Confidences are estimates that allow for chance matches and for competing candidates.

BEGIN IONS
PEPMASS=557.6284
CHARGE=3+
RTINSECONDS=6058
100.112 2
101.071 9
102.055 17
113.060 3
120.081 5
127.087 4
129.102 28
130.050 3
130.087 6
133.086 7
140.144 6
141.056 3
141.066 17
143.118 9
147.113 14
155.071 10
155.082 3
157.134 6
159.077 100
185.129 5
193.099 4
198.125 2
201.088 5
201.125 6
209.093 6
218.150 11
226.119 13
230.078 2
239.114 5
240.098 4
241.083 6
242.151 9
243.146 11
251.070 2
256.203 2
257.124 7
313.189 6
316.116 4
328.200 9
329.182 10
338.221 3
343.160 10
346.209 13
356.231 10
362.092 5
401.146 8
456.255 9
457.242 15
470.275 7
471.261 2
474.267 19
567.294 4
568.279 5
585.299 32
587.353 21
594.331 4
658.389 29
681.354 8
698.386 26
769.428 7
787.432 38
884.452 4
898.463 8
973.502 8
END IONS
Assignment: NKLNDLE(+57.02)EALQQAK - fairly high
Formula: C70H119N21O26
Calculated mass: 1669.8635 Da
Precursor error: -0.1 ppm
Bond coverage: 12 of 13
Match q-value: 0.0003
Taxon: Homo sapiens
Precursor neutral mass: 1669.863 Da
Stretches of unproven order: N1-K2
Peak identities:
101.071 Imm-Q
102.055 Imm-E
129.102 y1-H2O
130.087 y1-NH3
147.113 y1
157.134 internal-AL-CO
185.129 internal-AL
201.088 internal-EA
201.125 y2-NH3
218.150 y2
226.119 b2-NH3
230.078 internal-ND
242.151 internal-LQ
243.146 b2
257.124 internal-QQ
313.189 internal-ALQ
316.116 internal-E(+57.02)E
328.200 y3-H2O
329.182 y3-NH3
338.221 b3-H2O
343.160 internal-LND
346.209 y3
356.231 b3
456.255 y4-H2O
457.242 y4-NH3
470.275 b4
471.261 internal-KLND
474.267 y4
567.294 b5-H2O
568.279 b5-NH3
585.299 b5
587.353 y5
658.389 y6
681.354 b6-NH3
698.386 b6
769.428 y7-H2O
787.432 y7
884.452 b7
973.502 y8

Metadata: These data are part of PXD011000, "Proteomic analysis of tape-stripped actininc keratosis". Organism of origin: Homo sapiens. The study evaluates tape stripping of the stratum corneum as a non-invasive way to profile the skin proteome in actinic keratosis. Tape strips from lesional and normal skin of five patients were analysed by label-free LC-MS/MS, each in two technical replicate injections. Sample conditions: material: skin stratum corneum (tape strip); clinical group: normal skin. Proteins were subjected to digestion with trypsin. Setup: Q Exactive, HCD.